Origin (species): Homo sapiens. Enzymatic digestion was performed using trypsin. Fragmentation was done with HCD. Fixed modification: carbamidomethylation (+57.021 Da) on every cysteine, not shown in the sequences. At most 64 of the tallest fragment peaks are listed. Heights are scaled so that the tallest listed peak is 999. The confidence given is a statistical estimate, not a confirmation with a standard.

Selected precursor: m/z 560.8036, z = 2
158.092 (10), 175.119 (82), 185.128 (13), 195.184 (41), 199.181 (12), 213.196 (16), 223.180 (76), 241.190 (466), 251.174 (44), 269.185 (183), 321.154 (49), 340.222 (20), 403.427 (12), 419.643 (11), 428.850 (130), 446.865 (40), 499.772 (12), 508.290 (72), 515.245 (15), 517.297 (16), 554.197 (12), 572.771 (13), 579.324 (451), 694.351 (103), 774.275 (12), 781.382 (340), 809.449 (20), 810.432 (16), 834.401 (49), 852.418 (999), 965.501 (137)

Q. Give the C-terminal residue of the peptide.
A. R = arginine.

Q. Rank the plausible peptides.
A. (ac)-LLASDAGLYR [high, 99%]

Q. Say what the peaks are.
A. y1-NH3 at 158.092; y1 at 175.119; int LA at 185.128; a2 at 241.190; b2-H2O at 251.174; b2 at 269.185; y2-NH3 at 321.154; b3 at 340.222; y4 at 508.290; y5 at 579.324; y6 at 694.351; y7 at 781.382; y8-H2O at 834.401; y8 at 852.418; y9 at 965.501

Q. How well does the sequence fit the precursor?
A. Computed m/z 560.8035, giving +0.2 ppm error.

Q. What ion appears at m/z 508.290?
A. The annotation at m/z 508.290 is y4, which stands for the last 4 residues (GLYR), charge 1+.